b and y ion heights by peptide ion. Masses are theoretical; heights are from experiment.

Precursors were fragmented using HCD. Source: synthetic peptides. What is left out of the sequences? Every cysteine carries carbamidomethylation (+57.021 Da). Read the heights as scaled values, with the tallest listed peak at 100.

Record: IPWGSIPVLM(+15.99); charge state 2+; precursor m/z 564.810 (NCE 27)
<pre>
166.053,100 = y1
211.144,3 = b2
279.137,83 = y2
378.206,3 = y3
454.245,2 = b4
475.258,32 = y4
541.277,17 = b5
654.361,37 = b6
850.482,67 = b8
963.566,33 = b9
</pre>

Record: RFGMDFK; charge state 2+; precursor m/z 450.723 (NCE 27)
<pre>
147.113,14 = y1
294.181,53 = y2
492.239,3 = b4
607.266,100 = b5
754.334,10 = b6
</pre>

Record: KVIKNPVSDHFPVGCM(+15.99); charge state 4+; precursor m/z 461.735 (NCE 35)
<pre>
166.053,100 = y1
228.171,7 = b2
292.200,3 = b5^2+
326.084,13 = y2
340.726,4 = b6^2+
341.255,11 = b3
373.549,11 = b10^3+
383.105,8 = y3
390.261,4 = b7^2+
422.572,15 = b11^3+
454.922,11 = b12^3+
469.350,11 = b4
482.174,3 = y4
487.945,6 = b13^3+
491.290,6 = b9^2+
506.952,4 = b14^3+
559.819,58 = b10^2+
579.227,11 = y5
583.393,4 = b5
633.354,51 = b11^2+
681.880,5 = b12^2+
731.414,6 = b13^2+
759.925,8 = b14^2+
981.573,4 = b9
1265.700,1 = b11
</pre>

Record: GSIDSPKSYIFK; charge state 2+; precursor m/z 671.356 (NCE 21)
<pre>
145.061,3 = b2
147.113,45 = y1
258.145,5 = b3
294.181,89 = y2
373.172,22 = b4
407.265,7 = y3
460.204,22 = b5
485.274,46 = y8^2+
542.787,54 = y9^2+
570.329,5 = y4
599.329,75 = y10^2+
642.845,31 = y11^2+
657.361,17 = y5
772.384,6 = b8
882.508,84 = y7
935.447,21 = b9
969.540,43 = y8
1048.531,100 = b10
1084.567,50 = y9
1195.599,59 = b11
</pre>

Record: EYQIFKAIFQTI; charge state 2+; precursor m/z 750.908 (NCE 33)
<pre>
132.102,39 = y1
233.150,100 = y2
293.113,17 = b2
361.208,8 = y3
405.213,3 = b6^2+
421.172,83 = b3
508.277,5 = y4
534.256,28 = b4
681.324,12 = b5
809.419,5 = b6
820.493,15 = y7
880.456,45 = b7
967.561,25 = y8
993.540,31 = b8
1080.645,12 = y9
1140.609,12 = b9
1208.704,4 = y10
1268.667,4 = b10
</pre>

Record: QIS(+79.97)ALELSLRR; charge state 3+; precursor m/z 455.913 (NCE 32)
<pre>
175.119,18 = y1
222.656,1 = y3^2+
242.150,3 = b2
266.172,5 = y4^2+
322.714,38 = y5^2+
387.235,59 = y6^2+
443.777,100 = y7^2+
479.296,34 = y8^2+
531.336,5 = y4
562.795,6 = y9^2+
644.420,3 = y5
773.463,3 = y6
</pre>

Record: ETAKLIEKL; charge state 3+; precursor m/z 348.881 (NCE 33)
<pre>
132.102,24 = y1
231.098,1 = b2
251.665,2 = y4^2+
260.197,100 = y2
389.239,67 = y3
407.773,11 = y7^2+
430.230,1 = b4
458.297,2 = y8^2+
502.324,42 = y4
543.314,5 = b5
615.408,30 = y5
656.398,2 = b6
743.503,5 = y6
</pre>

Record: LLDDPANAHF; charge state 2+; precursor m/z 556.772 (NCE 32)
<pre>
227.175,31 = b2
303.145,51 = y2
328.661,8 = y6^2+
342.202,9 = b3
374.182,14 = y3
386.175,2 = y7^2+
457.229,6 = b4
488.225,13 = y4
554.282,9 = b5
559.262,8 = y5
625.319,14 = b6
656.315,100 = y6
771.342,18 = y7
886.369,46 = y8
999.453,11 = y9
</pre>

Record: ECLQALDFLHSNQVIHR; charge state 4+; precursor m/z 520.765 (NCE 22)
<pre>
175.119,2 = y1
213.135,2 = y3^2+
290.081,10 = b2
312.178,6 = y2
330.846,1 = y8^3+
368.540,1 = y9^3+
403.165,3 = b3
417.563,8 = y10^3+
425.262,21 = y3
427.236,2 = y7^2+
455.906,22 = y11^3+
493.600,41 = y12^3+
495.765,11 = y8^2+
517.279,100 = y13^3+
524.330,5 = y4
531.223,4 = b4
552.307,8 = y9^2+
559.966,40 = y14^3+
597.660,36 = y15^3+
602.260,11 = b5
625.841,14 = y10^2+
651.004,3 = y16^3+
683.355,56 = y11^2+
714.832,1 = b12^2+
715.344,3 = b6
739.897,13 = y12^2+
775.415,25 = y13^2+
778.862,7 = b13^2+
830.371,2 = b7
839.445,2 = y14^2+
853.464,1 = y7
</pre>

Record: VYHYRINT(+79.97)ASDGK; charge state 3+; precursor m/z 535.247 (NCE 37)
<pre>
147.113,27 = y1
204.134,100 = y2
263.139,5 = b2
319.161,15 = y3
360.185,3 = b5^2+
400.198,17 = b3
406.193,11 = y4
473.748,3 = b7^2+
477.230,12 = y5
521.240,15 = y9^2+
564.255,2 = b8^2+
602.772,10 = y10^2+
671.301,3 = y11^2+
719.362,4 = b5
946.489,2 = b7
1041.472,8 = y9
1204.536,4 = y10
</pre>

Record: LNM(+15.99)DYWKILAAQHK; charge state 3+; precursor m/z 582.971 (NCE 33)
<pre>
147.113,45 = y1
228.134,28 = b2
284.172,47 = y2
334.198,8 = y6^2+
375.170,4 = b3
412.230,9 = y3
454.787,9 = y8^2+
483.267,42 = y4
490.197,8 = b4
540.763,9 = b8^2+
547.827,9 = y9^2+
554.305,100 = y5
597.305,3 = b9^2+
629.359,16 = y10^2+
653.260,7 = b5
667.389,90 = y6
686.872,21 = y11^2+
760.390,41 = y12^2+
780.473,54 = y7
800.901,4 = b13^2+
817.411,77 = y13^2+
839.339,15 = b6
908.568,23 = y8
967.434,9 = b7
1080.518,10 = b8
1094.647,11 = y9
</pre>

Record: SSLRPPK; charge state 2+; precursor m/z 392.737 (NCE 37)
<pre>
147.113,35 = y1
175.071,33 = b2
222.632,19 = b4^2+
244.166,68 = y2
271.158,42 = b5^2+
341.218,89 = y3
349.221,19 = y6^2+
444.257,83 = b4
497.319,67 = y4
541.309,16 = b5
610.404,100 = y5
697.436,69 = y6
</pre>

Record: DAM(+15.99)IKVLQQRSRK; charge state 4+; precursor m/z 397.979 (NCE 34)
<pre>
147.113,24 = y1
152.111,1 = y2^2+
187.071,9 = b2
305.854,3 = y7^3+
334.107,7 = b3
338.877,4 = y8^3+
381.575,11 = y9^3+
390.246,2 = y3
401.736,39 = y6^2+
419.270,9 = y10^3+
458.278,64 = y7^2+
468.282,38 = y11^3+
491.961,22 = y12^3+
507.812,100 = y8^2+
571.859,57 = y9^2+
628.401,22 = y10^2+
</pre>